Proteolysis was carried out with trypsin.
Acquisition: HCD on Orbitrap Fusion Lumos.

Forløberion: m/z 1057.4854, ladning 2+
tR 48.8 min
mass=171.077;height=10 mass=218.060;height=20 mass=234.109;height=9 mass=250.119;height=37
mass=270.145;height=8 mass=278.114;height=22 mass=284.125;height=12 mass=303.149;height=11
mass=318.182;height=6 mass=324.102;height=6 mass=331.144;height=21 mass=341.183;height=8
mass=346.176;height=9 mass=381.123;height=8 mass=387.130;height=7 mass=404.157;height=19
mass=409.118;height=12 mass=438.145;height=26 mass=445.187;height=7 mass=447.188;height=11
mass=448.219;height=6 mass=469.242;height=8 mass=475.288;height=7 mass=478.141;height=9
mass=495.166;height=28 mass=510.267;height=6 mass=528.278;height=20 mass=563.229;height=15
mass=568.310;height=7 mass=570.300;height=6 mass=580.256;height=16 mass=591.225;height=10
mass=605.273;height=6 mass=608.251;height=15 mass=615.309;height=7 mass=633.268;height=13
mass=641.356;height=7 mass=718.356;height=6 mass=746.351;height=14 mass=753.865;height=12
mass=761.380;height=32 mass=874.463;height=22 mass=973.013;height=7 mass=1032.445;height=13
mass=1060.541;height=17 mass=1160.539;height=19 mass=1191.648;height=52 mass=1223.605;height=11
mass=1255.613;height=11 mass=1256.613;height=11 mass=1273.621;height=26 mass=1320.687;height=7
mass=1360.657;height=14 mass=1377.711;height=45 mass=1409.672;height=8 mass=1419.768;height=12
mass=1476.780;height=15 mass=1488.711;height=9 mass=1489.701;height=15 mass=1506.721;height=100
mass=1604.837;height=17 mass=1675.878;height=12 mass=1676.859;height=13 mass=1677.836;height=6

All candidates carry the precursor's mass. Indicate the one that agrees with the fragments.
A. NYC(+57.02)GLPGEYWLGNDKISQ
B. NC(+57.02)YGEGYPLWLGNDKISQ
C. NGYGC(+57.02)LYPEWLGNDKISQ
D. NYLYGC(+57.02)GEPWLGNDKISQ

Answer: A
Matching b and y ions: 13 for A, 8 for B, 5 for C and 6 for D.

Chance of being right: 99%
Ions assigned: 218.060 -> int. C(+57.02)G, 234.109 -> y2, 250.119 -> a2, 278.114 -> b2, 284.125 -> int. PGE, 324.102 -> int. YC(+57.02), 331.144 -> int. C(+57.02)GL, 381.123 -> int. YC(+57.02)G, 438.145 -> b3, 447.188 -> int. PGEY, 475.288 -> y4, 478.141 -> b4-NH3, 495.166 -> b4, 580.256 -> a5, 591.225 -> b5-NH3, 608.251 -> b5, 633.268 -> int. PGEYW, 746.351 -> int. PGEYWL, 753.865 -> y13²⁺, 761.380 -> y7, 874.463 -> y8, 1060.541 -> y9, 1223.605 -> y10, 1409.672 -> y12, 1488.711 -> y13-H2O, 1489.701 -> y13-NH3, 1506.721 -> y13